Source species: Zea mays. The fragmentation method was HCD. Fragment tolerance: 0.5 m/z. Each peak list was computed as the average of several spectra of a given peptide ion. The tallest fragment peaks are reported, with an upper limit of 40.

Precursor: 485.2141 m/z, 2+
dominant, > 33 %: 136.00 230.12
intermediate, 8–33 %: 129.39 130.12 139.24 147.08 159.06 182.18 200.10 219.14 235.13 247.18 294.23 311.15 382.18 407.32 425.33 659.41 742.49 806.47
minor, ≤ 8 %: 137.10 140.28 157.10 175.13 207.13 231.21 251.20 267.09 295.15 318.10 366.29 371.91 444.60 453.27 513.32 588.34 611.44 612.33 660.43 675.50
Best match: YM[Oxidation]AYMFK
Estimated confidence: secure
Close rivals: none
Chemical formula: C46H64N8O11S2 | Monoisotopic mass: 968.4136 Da | Cleavages seen: 6 of 6 | Residues whose order the peaks leave open: none
Peak identities: y1-NH3 = 130.12, y1 = 147.08, y2 = 294.23, b2 = 311.15, b3 = 382.18, y3-H2O = 407.32, y3 = 425.33, y4 = 588.34, y5 = 659.41, y5 isotope = 660.43, y6 = 806.47